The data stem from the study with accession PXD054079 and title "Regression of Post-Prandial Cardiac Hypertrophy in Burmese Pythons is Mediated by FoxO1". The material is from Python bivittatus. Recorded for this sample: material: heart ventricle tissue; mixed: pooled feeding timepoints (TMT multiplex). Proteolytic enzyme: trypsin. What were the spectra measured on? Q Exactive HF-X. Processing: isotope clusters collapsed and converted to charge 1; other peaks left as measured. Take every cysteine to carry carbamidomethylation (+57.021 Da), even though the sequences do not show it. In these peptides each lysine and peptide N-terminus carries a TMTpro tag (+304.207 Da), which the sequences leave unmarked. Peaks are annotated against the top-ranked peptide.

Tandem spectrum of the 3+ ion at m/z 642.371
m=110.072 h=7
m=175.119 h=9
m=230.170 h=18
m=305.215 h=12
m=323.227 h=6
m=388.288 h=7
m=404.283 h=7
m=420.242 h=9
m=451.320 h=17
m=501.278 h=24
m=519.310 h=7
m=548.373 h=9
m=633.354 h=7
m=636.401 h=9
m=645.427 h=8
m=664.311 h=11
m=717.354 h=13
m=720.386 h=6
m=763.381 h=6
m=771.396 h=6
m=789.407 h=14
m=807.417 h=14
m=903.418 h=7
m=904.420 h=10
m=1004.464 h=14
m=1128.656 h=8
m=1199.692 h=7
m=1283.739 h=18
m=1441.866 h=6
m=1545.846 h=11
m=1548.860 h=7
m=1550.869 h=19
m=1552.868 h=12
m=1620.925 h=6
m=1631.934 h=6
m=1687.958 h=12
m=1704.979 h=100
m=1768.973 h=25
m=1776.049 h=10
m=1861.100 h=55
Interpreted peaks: 451.320 [y1 +K], 420.242 [b1 +D], 1128.656 [b4 +KFE], 1199.692 [b5 +A], 1441.866 [y7-CH4SO], 305.215 [tag ion]
Candidate peptides:
1. DKFEAM[Oxidation]QK (confidence 90%)
Formula: C67[13C]21H144N14[15N]6O24S
Calculated mass: 1924.0910 Da
Explained intensity: 11%
Taxon: Python bivittatus
Measured neutral mass: 1924.091 Da